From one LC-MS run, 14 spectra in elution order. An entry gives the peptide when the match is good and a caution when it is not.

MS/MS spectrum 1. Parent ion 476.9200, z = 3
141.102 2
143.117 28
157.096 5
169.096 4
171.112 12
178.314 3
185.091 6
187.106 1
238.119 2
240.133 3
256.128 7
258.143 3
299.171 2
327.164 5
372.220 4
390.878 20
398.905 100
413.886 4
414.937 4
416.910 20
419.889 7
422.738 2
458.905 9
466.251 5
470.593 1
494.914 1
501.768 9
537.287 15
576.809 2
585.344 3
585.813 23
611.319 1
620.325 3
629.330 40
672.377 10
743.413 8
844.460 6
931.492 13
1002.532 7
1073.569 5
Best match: AVSPAASTASGRPQK isolated at M+1
Match probability: 0.90
Monoisotopic mass: 1426.7528 Da; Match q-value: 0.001
Explained peaks:
141.102 2 PA-CO internal
143.117 28 a2
157.096 5 SP-CO internal
169.096 4 PA internal
171.112 12 b2
178.314 3 unassigned
185.091 6 SP internal
187.106 1 VS internal
238.119 2 SPA-H2O internal
240.133 3 b3-H2O
256.128 7 SPA internal
258.143 3 b3
299.171 2 unassigned
327.164 5 SPAA internal
372.220 4 y3
390.878 20 y12+++
398.905 100 unassigned
413.886 4 unassigned
414.937 4 unassigned
416.910 20 unassigned
419.889 7 y13+++
422.738 2 y8++
458.905 9 unassigned
466.251 5 y9++
470.593 1 unassigned
494.914 1 unassigned
501.768 9 y10++
537.287 15 y11++
576.809 2 y12-H2O++
585.344 3 y5
585.813 23 y12++
611.319 1 unassigned
620.325 3 y13-H2O++
629.330 40 y13++
672.377 10 y6
743.413 8 y7
844.460 6 y8
931.492 13 y9
1002.532 7 y10
1073.569 5 y11

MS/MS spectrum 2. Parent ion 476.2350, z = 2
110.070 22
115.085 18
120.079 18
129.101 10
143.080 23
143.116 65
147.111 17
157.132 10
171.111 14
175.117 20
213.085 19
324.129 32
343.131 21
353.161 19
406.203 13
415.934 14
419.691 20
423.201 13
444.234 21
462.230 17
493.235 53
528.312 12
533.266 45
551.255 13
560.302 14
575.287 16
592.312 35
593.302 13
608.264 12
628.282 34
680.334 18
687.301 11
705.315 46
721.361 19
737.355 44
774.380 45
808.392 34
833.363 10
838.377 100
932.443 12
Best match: AAAGFAEASR isolated at M+1
Match probability: 0.90
Monoisotopic mass: 949.4617 Da; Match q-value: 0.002
Explained peaks:
110.070 22 unassigned
115.085 18 a2
120.079 18 immonium F
129.101 10 unassigned
143.080 23 b2
143.116 65 unassigned
147.111 17 unassigned
157.132 10 unassigned
171.111 14 unassigned
175.117 20 y1
213.085 19 unassigned
324.129 32 unassigned
343.131 21 unassigned
353.161 19 unassigned
406.203 13 unassigned
415.934 14 unassigned
419.691 20 unassigned
423.201 13 unassigned
444.234 21 unassigned
462.230 17 y4
493.235 53 unassigned
528.312 12 unassigned
533.266 45 y5
551.255 13 unassigned
560.302 14 unassigned
575.287 16 unassigned
592.312 35 unassigned
593.302 13 unassigned
608.264 12 unassigned
628.282 34 unassigned
680.334 18 y6
687.301 11 unassigned
705.315 46 unassigned
721.361 19 unassigned
737.355 44 y7
774.380 45 unassigned
808.392 34 y8
833.363 10 unassigned
838.377 100 unassigned
932.443 12 unassigned

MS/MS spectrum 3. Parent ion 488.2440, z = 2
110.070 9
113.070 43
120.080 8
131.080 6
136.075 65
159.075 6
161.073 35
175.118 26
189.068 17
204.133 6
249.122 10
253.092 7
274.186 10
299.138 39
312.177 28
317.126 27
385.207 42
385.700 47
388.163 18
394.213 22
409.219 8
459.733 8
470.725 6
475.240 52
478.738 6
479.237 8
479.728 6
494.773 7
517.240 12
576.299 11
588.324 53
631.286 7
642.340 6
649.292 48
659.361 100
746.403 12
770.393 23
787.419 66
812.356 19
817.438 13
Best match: GMQALYHR
Match probability: 0.99
Monoisotopic mass: 974.4756 Da; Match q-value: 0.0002
Explained peaks:
110.070 9 immonium H
113.070 43 unassigned
120.080 8 unassigned
131.080 6 unassigned
136.075 65 immonium Y
159.075 6 unassigned
161.073 35 a2
175.118 26 y1
189.068 17 b2
204.133 6 unassigned
249.122 10 unassigned
253.092 7 unassigned
274.186 10 unassigned
299.138 39 unassigned
312.177 28 y2
317.126 27 b3
385.207 42 unassigned
385.700 47 y6-NH3++
388.163 18 b4
394.213 22 y6++
409.219 8 unassigned
459.733 8 y7++
470.725 6 unassigned
475.240 52 y3
478.738 6 unassigned
479.237 8 p-H2O++
479.728 6 p-NH3++
494.773 7 unassigned
517.240 12 unassigned
576.299 11 unassigned
588.324 53 y4
631.286 7 unassigned
642.340 6 y5-NH3
649.292 48 unassigned
659.361 100 y5
746.403 12 unassigned
770.393 23 y6-NH3
787.419 66 y6
812.356 19 unassigned
817.438 13 unassigned

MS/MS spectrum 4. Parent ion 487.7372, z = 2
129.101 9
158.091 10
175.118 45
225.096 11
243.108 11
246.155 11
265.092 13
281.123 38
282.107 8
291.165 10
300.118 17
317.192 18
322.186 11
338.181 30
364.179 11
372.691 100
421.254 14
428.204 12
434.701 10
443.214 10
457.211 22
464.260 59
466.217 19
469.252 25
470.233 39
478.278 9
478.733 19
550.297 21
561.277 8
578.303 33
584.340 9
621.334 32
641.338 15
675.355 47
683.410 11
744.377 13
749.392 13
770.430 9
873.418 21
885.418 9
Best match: TES(-18.01)PNFAAR
Match probability: 0.90
Monoisotopic mass: 973.4617 Da; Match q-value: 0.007
Explained peaks:
129.101 9 unassigned
158.091 10 y1-NH3
175.118 45 y1
225.096 11 unassigned
243.108 11 unassigned
246.155 11 y2
265.092 13 unassigned
281.123 38 S(-18.01)PN internal
282.107 8 b3-H2O
291.165 10 unassigned
300.118 17 b3
317.192 18 y3
322.186 11 unassigned
338.181 30 y6++
364.179 11 y7-NH3++
372.691 100 y7++
421.254 14 unassigned
428.204 12 y8-H2O++
434.701 10 unassigned
443.214 10 unassigned
457.211 22 unassigned
464.260 59 y4
466.217 19 unassigned
469.252 25 unassigned
470.233 39 unassigned
478.278 9 unassigned
478.733 19 p-H2O++
550.297 21 unassigned
561.277 8 y5-NH3
578.303 33 y5
584.340 9 unassigned
621.334 32 unassigned
641.338 15 unassigned
675.355 47 y6
683.410 11 unassigned
744.377 13 y7
749.392 13 unassigned
770.430 9 unassigned
873.418 21 y8
885.418 9 unassigned

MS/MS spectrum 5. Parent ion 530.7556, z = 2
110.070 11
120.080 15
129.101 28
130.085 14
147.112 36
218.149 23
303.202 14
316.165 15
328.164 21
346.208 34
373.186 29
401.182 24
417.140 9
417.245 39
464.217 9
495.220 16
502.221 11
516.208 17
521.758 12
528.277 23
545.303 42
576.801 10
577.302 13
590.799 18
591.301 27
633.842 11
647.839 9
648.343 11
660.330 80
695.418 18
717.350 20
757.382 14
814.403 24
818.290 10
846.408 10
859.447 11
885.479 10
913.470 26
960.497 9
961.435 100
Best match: VD(-18.01)FGDQAGAAK
Match probability: 0.75
Explained peaks:
110.070 11 unassigned
120.080 15 immonium F
129.101 28 y1-H2O
130.085 14 y1-NH3
147.112 36 y1
218.149 23 y2
303.202 14 unassigned
316.165 15 a3
328.164 21 unassigned
346.208 34 y4
373.186 29 a4
401.182 24 b4
417.140 9 D(-18.01)FGD internal
417.245 39 y5
464.217 9 unassigned
495.220 16 unassigned
502.221 11 unassigned
516.208 17 b5
521.758 12 unassigned
528.277 23 y6-NH3
545.303 42 y6
576.801 10 unassigned
577.302 13 unassigned
590.799 18 unassigned
591.301 27 unassigned
633.842 11 unassigned
647.839 9 unassigned
648.343 11 unassigned
660.330 80 y7
695.418 18 unassigned
717.350 20 y8
757.382 14 unassigned
814.403 24 unassigned
818.290 10 unassigned
846.408 10 y9-H2O
859.447 11 unassigned
885.479 10 unassigned
913.470 26 unassigned
960.497 9 unassigned
961.435 100 y10

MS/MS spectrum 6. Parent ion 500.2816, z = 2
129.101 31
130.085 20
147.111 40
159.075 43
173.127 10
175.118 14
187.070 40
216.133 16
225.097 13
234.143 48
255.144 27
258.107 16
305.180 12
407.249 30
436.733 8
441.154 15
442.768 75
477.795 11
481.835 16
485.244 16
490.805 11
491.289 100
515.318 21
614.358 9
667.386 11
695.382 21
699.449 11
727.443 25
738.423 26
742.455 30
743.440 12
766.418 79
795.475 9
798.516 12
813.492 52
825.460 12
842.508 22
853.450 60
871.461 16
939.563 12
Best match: DAAARPLASK
Match probability: 0.99
Monoisotopic mass: 998.5509 Da; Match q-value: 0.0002
Explained peaks:
129.101 31 y1-H2O
130.085 20 y1-NH3
147.111 40 y1
159.075 43 a2
173.127 10 unassigned
175.118 14 unassigned
187.070 40 b2
216.133 16 y2-H2O
225.097 13 unassigned
234.143 48 y2
255.144 27 unassigned
258.107 16 b3
305.180 12 y3
407.249 30 y8++
436.733 8 unassigned
441.154 15 unassigned
442.768 75 y9++
477.795 11 unassigned
481.835 16 unassigned
485.244 16 b5
490.805 11 unassigned
491.289 100 unassigned
515.318 21 y5
614.358 9 unassigned
667.386 11 a7
695.382 21 b7
699.449 11 unassigned
727.443 25 unassigned
738.423 26 a8
742.455 30 y7
743.440 12 unassigned
766.418 79 b8
795.475 9 y8-H2O
798.516 12 unassigned
813.492 52 y8
825.460 12 a9
842.508 22 unassigned
853.450 60 b9
871.461 16 unassigned
939.563 12 unassigned

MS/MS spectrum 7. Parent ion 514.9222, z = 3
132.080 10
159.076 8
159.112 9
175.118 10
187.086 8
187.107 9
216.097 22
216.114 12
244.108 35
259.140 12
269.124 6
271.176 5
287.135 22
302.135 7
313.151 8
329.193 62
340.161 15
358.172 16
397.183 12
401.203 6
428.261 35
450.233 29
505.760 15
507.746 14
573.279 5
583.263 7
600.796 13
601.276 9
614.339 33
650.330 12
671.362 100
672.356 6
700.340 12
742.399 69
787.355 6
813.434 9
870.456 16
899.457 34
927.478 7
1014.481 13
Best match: GWVSVDPSTTQHTK
Match probability: 0.80
Explained peaks:
132.080 10 unassigned
159.076 8 unassigned
159.112 9 unassigned
175.118 10 unassigned
187.086 8 unassigned
187.107 9 unassigned
216.097 22 unassigned
216.114 12 a2
244.108 35 b2
259.140 12 unassigned
269.124 6 unassigned
271.176 5 unassigned
287.135 22 unassigned
302.135 7 SVD internal
313.151 8 unassigned
329.193 62 unassigned
340.161 15 unassigned
358.172 16 unassigned
397.183 12 unassigned
401.203 6 VSVD internal
428.261 35 unassigned
450.233 29 y8++
505.760 15 unassigned
507.746 14 y9++
573.279 5 unassigned
583.263 7 unassigned
600.796 13 y11++
601.276 9 unassigned
614.339 33 unassigned
650.330 12 y12++
671.362 100 unassigned
672.356 6 unassigned
700.340 12 unassigned
742.399 69 unassigned
787.355 6 unassigned
813.434 9 unassigned
870.456 16 unassigned
899.457 34 y8
927.478 7 unassigned
1014.481 13 y9

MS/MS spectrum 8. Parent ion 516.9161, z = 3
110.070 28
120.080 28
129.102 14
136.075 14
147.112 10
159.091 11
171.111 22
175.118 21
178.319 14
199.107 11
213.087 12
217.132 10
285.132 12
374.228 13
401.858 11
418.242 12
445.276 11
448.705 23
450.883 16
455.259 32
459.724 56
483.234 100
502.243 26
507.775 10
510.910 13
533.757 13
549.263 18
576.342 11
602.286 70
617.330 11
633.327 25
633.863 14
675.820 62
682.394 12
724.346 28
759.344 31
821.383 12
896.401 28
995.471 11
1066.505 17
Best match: TPFHAVHEC(+125.05)VQR
Match probability: 0.99
Monoisotopic mass: 1547.7303 Da; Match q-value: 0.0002
Explained peaks:
110.070 28 immonium H
120.080 28 immonium F
129.102 14 unassigned
136.075 14 unassigned
147.112 10 unassigned
159.091 11 unassigned
171.111 22 a2
175.118 21 y1
178.319 14 unassigned
199.107 11 b2
213.087 12 unassigned
217.132 10 unassigned
285.132 12 FH internal
374.228 13 unassigned
401.858 11 y9+++
418.242 12 unassigned
445.276 11 unassigned
448.705 23 y6++
450.883 16 y10+++
455.259 32 unassigned
459.724 56 unassigned
483.234 100 b4
502.243 26 unassigned
507.775 10 unassigned
510.910 13 p-H2O+++
533.757 13 y8++
549.263 18 unassigned
576.342 11 unassigned
602.286 70 y9++
617.330 11 unassigned
633.327 25 unassigned
633.863 14 unassigned
675.820 62 y10++
682.394 12 unassigned
724.346 28 y11++
759.344 31 y5
821.383 12 unassigned
896.401 28 y6
995.471 11 y7
1066.505 17 y8

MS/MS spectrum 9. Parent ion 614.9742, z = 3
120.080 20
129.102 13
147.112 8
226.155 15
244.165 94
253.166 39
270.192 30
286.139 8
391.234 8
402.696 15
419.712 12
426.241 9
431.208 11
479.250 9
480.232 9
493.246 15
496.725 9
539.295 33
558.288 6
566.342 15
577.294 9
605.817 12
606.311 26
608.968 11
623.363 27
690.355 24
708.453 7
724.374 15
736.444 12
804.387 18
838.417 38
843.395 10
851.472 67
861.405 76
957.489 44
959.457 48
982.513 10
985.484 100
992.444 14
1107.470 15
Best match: GGRPVVGLDMGGT(-18.01)STDVSR
Match probability: 0.20
Alternative assignments: GGRPVVGLDMGGTS(-18.01)TDVSR (0.15)
These differ only in where the modification sits.
Explained peaks for the leading candidate:
120.080 20 unassigned
129.102 13 unassigned
147.112 8 unassigned
226.155 15 unassigned
244.165 94 unassigned
253.166 39 unassigned
270.192 30 unassigned
286.139 8 GLD internal
391.234 8 unassigned
402.696 15 y8++
419.712 12 unassigned
426.241 9 b9++
431.208 11 y9++
479.250 9 unassigned
480.232 9 unassigned
493.246 15 unassigned
496.725 9 y10++
539.295 33 unassigned
558.288 6 unassigned
566.342 15 b6
577.294 9 y5
605.817 12 unassigned
606.311 26 unassigned
608.968 11 p-H2O+++
623.363 27 b7
690.355 24 unassigned
708.453 7 a8
724.374 15 unassigned
736.444 12 b8
804.387 18 y8
838.417 38 unassigned
843.395 10 y9-H2O
851.472 67 b9
861.405 76 y9
957.489 44 unassigned
959.457 48 unassigned
982.513 10 b10
985.484 100 unassigned
992.444 14 y10
1107.470 15 y11

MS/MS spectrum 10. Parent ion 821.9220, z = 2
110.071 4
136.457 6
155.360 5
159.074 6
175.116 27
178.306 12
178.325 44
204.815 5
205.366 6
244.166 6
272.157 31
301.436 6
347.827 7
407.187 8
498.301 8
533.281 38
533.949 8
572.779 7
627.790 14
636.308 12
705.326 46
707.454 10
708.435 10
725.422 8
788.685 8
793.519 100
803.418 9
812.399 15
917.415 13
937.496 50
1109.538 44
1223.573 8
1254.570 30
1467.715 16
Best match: SALVPTRPDGDNLMR isolated at M+1
Match probability: 0.99
Monoisotopic mass: 1640.8304 Da; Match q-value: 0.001
Explained peaks:
110.071 4 unassigned
136.457 6 unassigned
155.360 5 unassigned
159.074 6 b2
175.116 27 y1
178.306 12 unassigned
178.325 44 unassigned
204.815 5 unassigned
205.366 6 unassigned
244.166 6 a3
272.157 31 b3
301.436 6 unassigned
347.827 7 unassigned
407.187 8 unassigned
498.301 8 unassigned
533.281 38 y4
533.949 8 unassigned
572.779 7 unassigned
627.790 14 y11-NH3++
636.308 12 y11++
705.326 46 y6
707.454 10 unassigned
708.435 10 unassigned
725.422 8 b7
788.685 8 unassigned
793.519 100 unassigned
803.418 9 unassigned
812.399 15 p-H2O++
917.415 13 y8
937.496 50 b9
1109.538 44 b11
1223.573 8 b12
1254.570 30 y11-NH3
1467.715 16 b14

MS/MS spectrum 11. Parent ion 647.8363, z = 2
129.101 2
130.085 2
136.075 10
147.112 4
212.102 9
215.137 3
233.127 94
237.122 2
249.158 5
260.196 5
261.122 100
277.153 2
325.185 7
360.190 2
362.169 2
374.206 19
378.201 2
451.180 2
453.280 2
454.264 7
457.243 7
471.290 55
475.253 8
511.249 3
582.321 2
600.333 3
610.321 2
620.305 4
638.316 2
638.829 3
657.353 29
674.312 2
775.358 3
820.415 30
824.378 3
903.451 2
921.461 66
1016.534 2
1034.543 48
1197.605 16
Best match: PYITYGEPNLK
Match probability: 0.99
Monoisotopic mass: 1293.6605 Da; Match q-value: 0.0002
Explained peaks:
129.101 2 y1-H2O
130.085 2 y1-NH3
136.075 10 immonium Y
147.112 4 y1
212.102 9 PN internal
215.137 3 IT internal
233.127 94 a2
237.122 2 unassigned
249.158 5 YI-CO internal
260.196 5 y2
261.122 100 b2
277.153 2 YI internal
325.185 7 PNL internal
360.190 2 YIT-H2O internal
362.169 2 unassigned
374.206 19 b3
378.201 2 YIT internal
451.180 2 TYGE internal
453.280 2 y4-H2O
454.264 7 y4-NH3
457.243 7 b4-H2O
471.290 55 y4
475.253 8 b4
511.249 3 unassigned
582.321 2 y5-H2O
600.333 3 y5
610.321 2 a5
620.305 4 b5-H2O
638.316 2 b5
638.829 3 p-H2O++
657.353 29 y6
674.312 2 unassigned
775.358 3 unassigned
820.415 30 y7
824.378 3 b7
903.451 2 y8-H2O
921.461 66 y8
1016.534 2 y9-H2O
1034.543 48 y9
1197.605 16 y10

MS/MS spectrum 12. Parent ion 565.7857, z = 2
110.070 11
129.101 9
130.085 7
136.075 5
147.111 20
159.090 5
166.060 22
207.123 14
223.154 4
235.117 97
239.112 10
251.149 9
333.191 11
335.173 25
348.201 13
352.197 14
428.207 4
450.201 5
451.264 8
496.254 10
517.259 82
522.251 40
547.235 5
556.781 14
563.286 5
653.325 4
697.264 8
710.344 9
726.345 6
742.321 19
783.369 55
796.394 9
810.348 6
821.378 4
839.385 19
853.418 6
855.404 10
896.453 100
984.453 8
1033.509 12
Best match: PHLGYLDGMK
Match probability: 0.99
Monoisotopic mass: 1129.5590 Da; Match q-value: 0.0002
Explained peaks:
110.070 11 immonium H
129.101 9 y1-H2O
130.085 7 y1-NH3
136.075 5 immonium Y
147.111 20 y1
159.090 5 unassigned
166.060 22 unassigned
207.123 14 a2
223.154 4 HL-CO internal
235.117 97 b2
239.112 10 unassigned
251.149 9 HL internal
333.191 11 unassigned
335.173 25 y3
348.201 13 b3
352.197 14 unassigned
428.207 4 unassigned
450.201 5 y4
451.264 8 unassigned
496.254 10 unassigned
517.259 82 y9++
522.251 40 unassigned
547.235 5 unassigned
556.781 14 p-H2O++
563.286 5 y5
653.325 4 unassigned
697.264 8 unassigned
710.344 9 unassigned
726.345 6 y6
742.321 19 unassigned
783.369 55 y7
796.394 9 b7
810.348 6 unassigned
821.378 4 unassigned
839.385 19 unassigned
853.418 6 b8
855.404 10 unassigned
896.453 100 y8
984.453 8 b9
1033.509 12 y9

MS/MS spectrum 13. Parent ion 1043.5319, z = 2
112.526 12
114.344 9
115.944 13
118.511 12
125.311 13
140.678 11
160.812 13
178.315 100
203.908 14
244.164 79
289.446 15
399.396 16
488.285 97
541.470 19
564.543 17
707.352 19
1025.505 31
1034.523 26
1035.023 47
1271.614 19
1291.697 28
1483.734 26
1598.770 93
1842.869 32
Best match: VTSQNHQYALELVDPFPK
Match probability: 0.85
Monoisotopic mass: 2085.0531 Da; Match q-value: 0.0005
Explained peaks:
112.526 12 unassigned
114.344 9 unassigned
115.944 13 unassigned
118.511 12 unassigned
125.311 13 unassigned
140.678 11 unassigned
160.812 13 unassigned
178.315 100 unassigned
203.908 14 unassigned
244.164 79 y2
289.446 15 unassigned
399.396 16 unassigned
488.285 97 y4
541.470 19 unassigned
564.543 17 unassigned
707.352 19 unassigned
1025.505 31 unassigned
1034.523 26 p-H2O++
1035.023 47 p-NH3++
1271.614 19 b11
1291.697 28 y11
1483.734 26 b13
1598.770 93 b14
1842.869 32 b16

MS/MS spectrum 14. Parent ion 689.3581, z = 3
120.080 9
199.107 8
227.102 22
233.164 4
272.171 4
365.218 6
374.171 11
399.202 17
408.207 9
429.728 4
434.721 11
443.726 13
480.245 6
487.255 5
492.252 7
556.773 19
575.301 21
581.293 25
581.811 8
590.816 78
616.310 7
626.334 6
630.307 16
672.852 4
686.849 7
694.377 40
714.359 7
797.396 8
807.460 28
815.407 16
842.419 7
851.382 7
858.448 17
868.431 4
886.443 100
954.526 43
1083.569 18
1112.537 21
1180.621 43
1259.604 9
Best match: PLRESMTAPEFLITDFAK
Match probability: 0.99
Monoisotopic mass: 2065.0554 Da; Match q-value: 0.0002
Explained peaks:
120.080 9 immonium F
199.107 8 PE-CO internal
227.102 22 PE internal
233.164 4 unassigned
272.171 4 unassigned
365.218 6 y3
374.171 11 PEF internal
399.202 17 b7-H2O++
408.207 9 b7++
429.728 4 unassigned
434.721 11 b8-H2O++
443.726 13 b8++
480.245 6 y4
487.255 5 PEFL internal
492.252 7 b9++
556.773 19 b10++
575.301 21 unassigned
581.293 25 y5
581.811 8 y10-H2O++
590.816 78 y10++
616.310 7 unassigned
626.334 6 y11++
630.307 16 b11++
672.852 4 unassigned
686.849 7 b12++
694.377 40 y6
714.359 7 b6
797.396 8 b7-H2O
807.460 28 y7
815.407 16 b7
842.419 7 b15-H2O++
851.382 7 unassigned
858.448 17 a8
868.431 4 b8-H2O
886.443 100 b8
954.526 43 y8
1083.569 18 y9
1112.537 21 b10
1180.621 43 y10
1259.604 9 b11

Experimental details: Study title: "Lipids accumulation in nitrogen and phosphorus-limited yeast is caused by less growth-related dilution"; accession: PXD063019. The study covers Yarrowia lipolytica and Rhodotorula toruloides. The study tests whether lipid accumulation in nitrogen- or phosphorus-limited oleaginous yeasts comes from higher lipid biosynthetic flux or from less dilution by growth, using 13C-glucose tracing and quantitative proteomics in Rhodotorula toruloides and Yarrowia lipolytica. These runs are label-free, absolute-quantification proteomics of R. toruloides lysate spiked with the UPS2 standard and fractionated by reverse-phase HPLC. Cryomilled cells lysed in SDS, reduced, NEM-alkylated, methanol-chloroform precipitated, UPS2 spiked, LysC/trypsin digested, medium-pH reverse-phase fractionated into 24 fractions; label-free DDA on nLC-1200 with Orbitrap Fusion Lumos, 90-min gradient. Recorded for this sample: strain: IFO0880; material: cells; method: label-free data-dependent acquisition, Orbitrap Fusion Lumos. Enzyme: trypsin. Peptide fragmentation: HCD.